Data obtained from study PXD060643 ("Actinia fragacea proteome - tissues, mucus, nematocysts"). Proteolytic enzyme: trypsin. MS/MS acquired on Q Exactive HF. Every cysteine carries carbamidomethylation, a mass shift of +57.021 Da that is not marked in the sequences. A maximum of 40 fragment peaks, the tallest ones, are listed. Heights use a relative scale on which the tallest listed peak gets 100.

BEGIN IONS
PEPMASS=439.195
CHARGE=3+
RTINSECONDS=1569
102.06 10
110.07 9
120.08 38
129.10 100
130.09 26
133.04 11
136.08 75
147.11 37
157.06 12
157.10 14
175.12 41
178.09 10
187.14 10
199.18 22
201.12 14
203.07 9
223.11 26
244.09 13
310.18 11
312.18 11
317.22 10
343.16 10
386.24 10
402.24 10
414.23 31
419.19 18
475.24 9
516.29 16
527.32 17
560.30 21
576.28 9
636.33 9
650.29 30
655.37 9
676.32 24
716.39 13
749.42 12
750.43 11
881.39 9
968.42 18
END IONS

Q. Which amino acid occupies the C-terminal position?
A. Arginine [R].

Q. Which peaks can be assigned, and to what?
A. {"175.12": "y1", "312.18": "y2", "475.24": "y3", "881.39": "y7", "968.42": "y8", "223.11": "a2", "110.07": "H immonium", "120.08": "F immonium", "136.08": "Y immonium"}

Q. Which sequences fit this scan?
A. YSPSGSDFYHR
Confidence: 99%

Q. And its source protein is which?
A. Uncharacterized protein LOC116291382 (LOC116291382, A0A6P8HF83, Actinia tenebrosa), residues 52 to 62.